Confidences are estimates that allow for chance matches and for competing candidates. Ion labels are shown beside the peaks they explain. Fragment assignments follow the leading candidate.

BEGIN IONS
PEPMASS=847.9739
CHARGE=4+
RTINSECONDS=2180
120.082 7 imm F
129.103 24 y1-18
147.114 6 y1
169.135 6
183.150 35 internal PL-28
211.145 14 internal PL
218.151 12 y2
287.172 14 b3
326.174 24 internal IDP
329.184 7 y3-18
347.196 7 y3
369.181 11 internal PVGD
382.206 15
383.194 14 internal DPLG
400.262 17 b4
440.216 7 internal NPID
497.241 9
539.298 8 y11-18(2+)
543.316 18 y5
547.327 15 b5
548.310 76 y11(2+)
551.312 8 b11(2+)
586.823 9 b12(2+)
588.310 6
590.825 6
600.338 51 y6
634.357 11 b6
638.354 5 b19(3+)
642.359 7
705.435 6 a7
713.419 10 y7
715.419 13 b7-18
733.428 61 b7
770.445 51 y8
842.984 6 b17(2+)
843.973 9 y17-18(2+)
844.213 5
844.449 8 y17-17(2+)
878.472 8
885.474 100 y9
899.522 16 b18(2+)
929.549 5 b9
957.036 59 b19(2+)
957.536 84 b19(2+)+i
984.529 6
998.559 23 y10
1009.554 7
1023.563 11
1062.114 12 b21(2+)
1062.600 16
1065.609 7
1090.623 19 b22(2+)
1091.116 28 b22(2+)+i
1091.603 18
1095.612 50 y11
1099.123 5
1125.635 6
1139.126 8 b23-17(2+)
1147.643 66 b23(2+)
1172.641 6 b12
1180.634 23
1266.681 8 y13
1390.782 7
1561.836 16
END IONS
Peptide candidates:
  TGKIFSVPVGDAVTGRVIDPLGNPIDGLGPVEAK | 99%
Elemental formula: C152H250N40O47
Calculated monoisotopic mass: 3387.8402 Da
Mass error: +7.8 ppm
Matched intensity: 85%
Protein match: ATP synthase subunit alpha (atpA, A0A4P6HP40)
Location: 91-124
Precursor neutral mass: 3387.866 Da

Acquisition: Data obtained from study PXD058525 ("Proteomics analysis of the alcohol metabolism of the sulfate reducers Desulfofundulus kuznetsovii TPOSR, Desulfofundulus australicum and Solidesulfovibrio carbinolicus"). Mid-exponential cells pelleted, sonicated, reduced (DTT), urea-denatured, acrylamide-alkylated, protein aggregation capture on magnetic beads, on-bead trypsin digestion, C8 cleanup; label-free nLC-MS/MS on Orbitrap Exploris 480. Recorded for this sample: material: cells; genotype: wild type; treatment: electron donor: ethanol; dose: 20 mM; medium: sulfate basal medium with cobalt and vitamin B12; time: mid-exponential phase. Cleaved with trypsin. Tandem mass spectra were obtained on Orbitrap Exploris 480 by means of HCD fragmentation.